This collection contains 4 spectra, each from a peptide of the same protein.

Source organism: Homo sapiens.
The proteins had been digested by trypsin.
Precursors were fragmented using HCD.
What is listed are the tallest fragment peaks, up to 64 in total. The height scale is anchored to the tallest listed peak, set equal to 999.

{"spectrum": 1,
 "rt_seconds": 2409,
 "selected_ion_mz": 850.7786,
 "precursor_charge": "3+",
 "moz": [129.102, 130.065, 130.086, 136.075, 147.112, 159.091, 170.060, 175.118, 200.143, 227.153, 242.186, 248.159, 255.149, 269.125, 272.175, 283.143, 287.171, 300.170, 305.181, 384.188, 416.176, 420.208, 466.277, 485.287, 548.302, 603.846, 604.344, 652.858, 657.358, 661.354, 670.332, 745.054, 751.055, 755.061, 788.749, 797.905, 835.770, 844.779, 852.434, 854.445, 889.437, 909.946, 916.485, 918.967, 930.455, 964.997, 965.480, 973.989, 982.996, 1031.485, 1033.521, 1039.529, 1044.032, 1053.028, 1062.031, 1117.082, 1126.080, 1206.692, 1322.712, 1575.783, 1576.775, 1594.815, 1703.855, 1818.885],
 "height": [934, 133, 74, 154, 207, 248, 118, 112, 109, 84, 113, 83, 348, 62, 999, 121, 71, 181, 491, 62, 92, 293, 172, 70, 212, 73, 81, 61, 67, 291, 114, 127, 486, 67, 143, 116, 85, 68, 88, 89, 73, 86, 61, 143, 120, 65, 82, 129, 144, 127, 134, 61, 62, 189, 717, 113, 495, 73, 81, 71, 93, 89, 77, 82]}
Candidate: WLKGTQEITGDDRFELIKDGTK [confident, 99%]
Explained peaks:
  129.102 y1-H2O
  130.086 y1-NH3
  147.112 y1
  159.091 Imm-W
  242.186 internal-LK
  248.159 y2
  272.175 a2
  287.171 y3-H2O
  300.170 b2
  305.181 y3
  416.176 internal-GTQE
  420.208 y4
  485.287 b4
  548.302 y5
  603.846 y10++
  604.344 y10++ iso1
  661.354 y11++
  751.055 y20+++
  788.749 y21+++
  797.905 y14++
  844.779 prec-H2O+++
  854.445 y15++
  918.967 y16++
  973.989 y17-H2O++
  982.996 y17++
  1033.521 y18++
  1053.028 y19-H2O++
  1062.031 y19++
  1117.082 y20-H2O++
  1126.080 y20++
  1206.692 y10
  1594.815 y14

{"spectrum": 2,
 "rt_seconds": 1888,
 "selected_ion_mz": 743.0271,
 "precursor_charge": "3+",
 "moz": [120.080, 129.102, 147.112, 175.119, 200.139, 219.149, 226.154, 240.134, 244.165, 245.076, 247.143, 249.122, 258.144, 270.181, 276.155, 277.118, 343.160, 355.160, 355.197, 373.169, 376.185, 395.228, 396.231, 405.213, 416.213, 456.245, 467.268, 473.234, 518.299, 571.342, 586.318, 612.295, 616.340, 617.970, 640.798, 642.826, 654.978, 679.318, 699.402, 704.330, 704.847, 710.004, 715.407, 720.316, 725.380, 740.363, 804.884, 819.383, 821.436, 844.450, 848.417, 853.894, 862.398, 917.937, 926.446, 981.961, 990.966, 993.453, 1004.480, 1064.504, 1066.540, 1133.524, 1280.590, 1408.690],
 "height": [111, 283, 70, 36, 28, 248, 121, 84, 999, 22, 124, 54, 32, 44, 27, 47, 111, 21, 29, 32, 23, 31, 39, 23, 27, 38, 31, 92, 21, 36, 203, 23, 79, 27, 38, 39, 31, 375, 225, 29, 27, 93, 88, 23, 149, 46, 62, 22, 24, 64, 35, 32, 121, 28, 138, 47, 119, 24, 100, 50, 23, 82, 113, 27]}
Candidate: VFEKDEAKFEC[Carbamidomethyl]EVSREPK [confident, 99%]
Explained peaks:
  120.080 Imm-F
  129.102 y1-H2O
  147.112 y1
  200.139 internal-AK
  219.149 a2
  226.154 y2-H2O
  240.134 internal-EK-H2O
  244.165 y2
  245.076 internal-DE
  247.143 b2
  249.122 internal-FE-CO
  258.144 internal-EK
  277.118 internal-FE
  355.160 internal-EKD-H2O
  355.197 y3-H2O
  373.169 internal-EKD
  376.185 b3
  405.213 internal-FEK
  612.295 b10++
  616.340 y5
  617.970 y15+++
  640.798 y10++
  704.847 y11++
  710.004 y17+++
  715.407 y6
  740.363 y12++
  804.884 y13++
  819.383 b7
  844.450 y7
  853.894 y14-NH3++
  862.398 y14++
  917.937 y15-NH3++
  926.446 y15++
  981.961 y16-H2O++
  990.966 y16++
  1004.480 y8
  1064.504 y17++
  1133.524 y9
  1280.590 y10
  1408.690 y11

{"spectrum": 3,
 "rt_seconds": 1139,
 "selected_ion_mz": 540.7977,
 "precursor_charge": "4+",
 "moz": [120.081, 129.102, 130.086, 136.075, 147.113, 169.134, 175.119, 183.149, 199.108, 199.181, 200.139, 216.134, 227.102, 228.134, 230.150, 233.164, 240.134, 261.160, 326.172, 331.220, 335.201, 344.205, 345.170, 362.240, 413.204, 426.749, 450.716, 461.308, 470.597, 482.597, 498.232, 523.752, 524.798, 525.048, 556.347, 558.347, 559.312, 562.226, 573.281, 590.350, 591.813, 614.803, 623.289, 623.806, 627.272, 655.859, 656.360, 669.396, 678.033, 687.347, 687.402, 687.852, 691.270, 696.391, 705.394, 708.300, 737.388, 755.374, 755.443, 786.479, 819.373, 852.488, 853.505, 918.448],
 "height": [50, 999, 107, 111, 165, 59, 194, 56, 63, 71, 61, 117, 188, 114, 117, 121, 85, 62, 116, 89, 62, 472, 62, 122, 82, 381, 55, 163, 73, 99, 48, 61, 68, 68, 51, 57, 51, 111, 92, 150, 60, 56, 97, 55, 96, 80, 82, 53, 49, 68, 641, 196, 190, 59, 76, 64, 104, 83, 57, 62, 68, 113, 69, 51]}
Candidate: RM[Oxidation]EEEKVQVTKVPEVSKK [confident, 99%]
Explained peaks:
  129.102 y1-H2O
  130.086 y1-NH3
  147.113 y1
  326.172 internal-VPE
  335.201 y6-H2O++
  344.205 y6++
  362.240 y3
  413.204 internal-PEVS
  450.716 b7-H2O++
  461.308 y4
  498.232 b4-CH4SO
  523.752 b8++
  524.798 prec-CH4SO++++
  525.048 prec-CH4SO++++ iso1
  562.226 b4
  573.281 b9++
  590.350 y5
  614.803 b10-H2O++
  623.806 b10++
  627.272 b5-CH4SO
  669.396 y6-H2O
  687.402 y6
  687.852 b11++
  691.270 b5
  737.388 b12++
  786.479 y7
  819.373 b6

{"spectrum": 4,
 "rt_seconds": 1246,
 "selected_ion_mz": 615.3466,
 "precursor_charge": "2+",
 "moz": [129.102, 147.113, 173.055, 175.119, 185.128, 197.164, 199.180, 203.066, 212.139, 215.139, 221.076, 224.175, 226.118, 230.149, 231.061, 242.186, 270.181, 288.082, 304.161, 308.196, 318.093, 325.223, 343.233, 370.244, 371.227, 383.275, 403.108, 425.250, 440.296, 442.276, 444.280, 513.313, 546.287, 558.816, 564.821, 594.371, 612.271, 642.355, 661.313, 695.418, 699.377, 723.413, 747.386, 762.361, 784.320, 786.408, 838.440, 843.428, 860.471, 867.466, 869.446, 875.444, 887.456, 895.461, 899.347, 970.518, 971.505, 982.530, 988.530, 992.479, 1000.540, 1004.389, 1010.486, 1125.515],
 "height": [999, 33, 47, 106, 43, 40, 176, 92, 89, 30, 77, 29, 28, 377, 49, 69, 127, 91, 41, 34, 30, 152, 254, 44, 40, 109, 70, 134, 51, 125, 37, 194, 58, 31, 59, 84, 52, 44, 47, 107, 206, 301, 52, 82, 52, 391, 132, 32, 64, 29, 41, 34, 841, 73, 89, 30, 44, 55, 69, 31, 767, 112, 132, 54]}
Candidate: TKLTSGEAPGIR [confident, 99%]
Explained peaks:
  175.119 y1
  212.139 b2-H2O
  215.139 internal-LT
  226.118 internal-APG
  230.149 b2
  242.186 internal-KL
  325.223 b3-H2O
  343.233 b3
  425.250 y4-NH3
  442.276 y4
  444.280 b4
  513.313 y5
  564.821 y11++
  642.355 y6
  699.377 y7
  786.408 y8
  869.446 y9-H2O
  887.456 y9
  982.530 y10-H2O
  1000.540 y10

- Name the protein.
  Titin (TTN, Q8WZ42).